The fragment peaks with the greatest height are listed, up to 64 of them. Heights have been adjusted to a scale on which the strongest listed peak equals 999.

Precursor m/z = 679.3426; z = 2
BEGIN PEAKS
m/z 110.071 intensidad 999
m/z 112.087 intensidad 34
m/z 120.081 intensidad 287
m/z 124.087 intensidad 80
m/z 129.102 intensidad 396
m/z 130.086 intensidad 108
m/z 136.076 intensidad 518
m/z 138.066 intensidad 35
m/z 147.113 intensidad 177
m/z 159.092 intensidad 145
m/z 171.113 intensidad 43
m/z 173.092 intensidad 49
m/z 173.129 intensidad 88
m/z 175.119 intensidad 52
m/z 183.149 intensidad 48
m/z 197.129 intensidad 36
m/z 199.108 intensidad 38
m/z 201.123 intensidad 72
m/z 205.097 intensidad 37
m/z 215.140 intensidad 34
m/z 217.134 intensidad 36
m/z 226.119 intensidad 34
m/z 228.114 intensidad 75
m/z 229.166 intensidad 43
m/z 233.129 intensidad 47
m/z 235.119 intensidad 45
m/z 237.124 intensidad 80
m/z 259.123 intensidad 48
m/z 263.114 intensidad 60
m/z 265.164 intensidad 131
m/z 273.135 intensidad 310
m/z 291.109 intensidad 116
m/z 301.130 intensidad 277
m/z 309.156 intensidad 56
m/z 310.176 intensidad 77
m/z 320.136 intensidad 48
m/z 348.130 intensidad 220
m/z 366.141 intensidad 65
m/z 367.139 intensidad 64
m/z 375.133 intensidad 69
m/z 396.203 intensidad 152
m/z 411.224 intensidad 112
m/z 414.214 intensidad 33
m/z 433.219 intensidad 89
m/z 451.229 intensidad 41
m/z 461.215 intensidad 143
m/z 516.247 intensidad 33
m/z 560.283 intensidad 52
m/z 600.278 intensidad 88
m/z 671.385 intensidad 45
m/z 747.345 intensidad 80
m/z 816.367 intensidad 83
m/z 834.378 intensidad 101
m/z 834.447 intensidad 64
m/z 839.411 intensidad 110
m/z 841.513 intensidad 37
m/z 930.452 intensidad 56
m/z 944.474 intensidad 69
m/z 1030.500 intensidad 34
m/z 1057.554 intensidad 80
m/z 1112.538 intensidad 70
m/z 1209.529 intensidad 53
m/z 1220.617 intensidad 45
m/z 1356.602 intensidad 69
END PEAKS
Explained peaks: y1 +K = 147.11, y2 +Y = 310.18, y3 +T = 411.22, y8 = 944.47, y9 +L = 1057.55, y10 +Y = 1220.62, b2 +HY = 301.13, b3 +L = 414.21, b5 +GE = 600.28, b6 +F = 747.35, b7 +S = 834.38, y1-H2O = 129.10, y1-NH3 = 130.09, b3-H2O = 396.20, b7-H2O = 816.37, b9-H2O = 1030.50, a2 = 273.14, internal-LG = 171.11, internal-SI-CO = 173.13, internal-IT-H2O = 197.13, internal-SI = 201.12, internal-IT = 215.14, H immonium = 110.07, F immonium = 120.08, Y immonium = 136.08
Proposed peptide: HYLGEFSITYK
How sure: 99%
PTMs: none
Monoisotopic mass: 1356.6714 Da
Cleavages seen: 9 of 10
Species: Homo sapiens
Precursor neutral mass: 1356.671 Da

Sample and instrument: Organism of origin: Homo sapiens. Experimental condition: material: lung tumor tissue; clinical group: non-small cell lung carcinoma; extract: MHC class I immunoprecipitation (W6/32), eluted peptides. There was no protease digestion in this experiment. Acquisition was done on orbitrap.